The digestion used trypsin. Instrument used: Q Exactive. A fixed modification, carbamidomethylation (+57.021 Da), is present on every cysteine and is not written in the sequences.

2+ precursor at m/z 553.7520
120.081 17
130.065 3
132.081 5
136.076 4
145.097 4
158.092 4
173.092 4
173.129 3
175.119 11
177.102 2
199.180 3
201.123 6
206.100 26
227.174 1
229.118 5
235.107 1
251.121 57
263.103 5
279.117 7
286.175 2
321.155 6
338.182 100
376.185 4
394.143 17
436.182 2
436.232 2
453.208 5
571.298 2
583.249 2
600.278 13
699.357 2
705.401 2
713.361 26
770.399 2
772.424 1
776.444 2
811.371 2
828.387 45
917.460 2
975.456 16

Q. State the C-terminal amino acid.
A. Arginine, R.

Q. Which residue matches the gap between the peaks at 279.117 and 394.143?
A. Spacing 115.026 -> aspartate (D), residue mass 115.027.

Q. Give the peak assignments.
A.
* 175.119 = y1
* 338.182 = y2
* 453.208 = y3
* 600.278 = y4
* 713.361 = y5
* 828.387 = y6
* 975.456 = y7
* 279.117 = b2
* 394.143 = b3
* 158.092 = y1-17
* 321.155 = y2-17
* 436.182 = y3-17
* 583.249 = y4-17
* 251.121 = a2
* 201.123 = int. DL-28
* 229.118 = int. DL
* 235.107 = int. FD-28
* 263.103 = int. FD
* 376.185 = int. FDL
* 120.081 = imm F
* 136.076 = imm Y

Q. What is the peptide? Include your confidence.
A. MFDLFDYR 0.99

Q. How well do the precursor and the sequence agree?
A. The deviation from the calculated m/z of 553.7524 is -0.7 ppm.

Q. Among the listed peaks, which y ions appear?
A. y1, y2, y3, y4, y5, y6 and y7.

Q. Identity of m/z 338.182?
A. m/z 338.182 is assigned as y2, that is, the last 2 residues (YR), charge 1+.

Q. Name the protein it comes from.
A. Probable helicase HelY (helY, P9WMR1), residues 205 to 212.